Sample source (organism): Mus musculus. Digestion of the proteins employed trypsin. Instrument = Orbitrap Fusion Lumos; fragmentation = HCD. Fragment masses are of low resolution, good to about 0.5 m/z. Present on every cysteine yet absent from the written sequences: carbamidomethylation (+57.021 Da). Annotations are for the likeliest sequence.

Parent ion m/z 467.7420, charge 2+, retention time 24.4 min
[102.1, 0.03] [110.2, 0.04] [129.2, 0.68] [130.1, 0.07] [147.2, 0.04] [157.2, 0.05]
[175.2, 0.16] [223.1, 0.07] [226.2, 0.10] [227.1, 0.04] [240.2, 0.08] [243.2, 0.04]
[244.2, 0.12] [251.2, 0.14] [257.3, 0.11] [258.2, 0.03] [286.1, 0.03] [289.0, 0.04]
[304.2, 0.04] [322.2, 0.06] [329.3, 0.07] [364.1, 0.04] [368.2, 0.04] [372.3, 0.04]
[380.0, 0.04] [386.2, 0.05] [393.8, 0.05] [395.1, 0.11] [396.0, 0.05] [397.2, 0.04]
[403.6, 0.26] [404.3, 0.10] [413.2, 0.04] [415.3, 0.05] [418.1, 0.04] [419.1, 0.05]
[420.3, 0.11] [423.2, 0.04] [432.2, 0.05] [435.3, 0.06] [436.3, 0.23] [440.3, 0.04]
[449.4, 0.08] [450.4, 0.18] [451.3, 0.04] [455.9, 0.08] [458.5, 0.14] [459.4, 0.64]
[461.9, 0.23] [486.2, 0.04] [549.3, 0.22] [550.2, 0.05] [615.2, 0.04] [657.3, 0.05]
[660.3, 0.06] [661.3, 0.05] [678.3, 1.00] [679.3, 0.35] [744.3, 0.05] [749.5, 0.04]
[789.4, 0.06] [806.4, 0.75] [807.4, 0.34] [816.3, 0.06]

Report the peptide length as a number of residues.
7 residues in total.

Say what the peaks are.
157.2 is y1-H2O; 175.2 is y1; 240.2 is b2-NH3; 257.3 is b2; 368.2 is b3-H2O; 386.2 is b3; 403.6 is y6^2+; 420.3 is y3; 549.3 is y4; 550.2 is y4 iso1; 660.3 is y5-H2O; 678.3 is y5; 679.3 is y5 iso1; 789.4 is y6-NH3; 806.4 is y6; 807.4 is y6 iso1

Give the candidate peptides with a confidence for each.
  KKEEMNR	0.99

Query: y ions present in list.
y1, y3, y4, y5 and y6.

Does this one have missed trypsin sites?
Yes, 2: after K1 and K2.

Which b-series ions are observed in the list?
b2 and b3.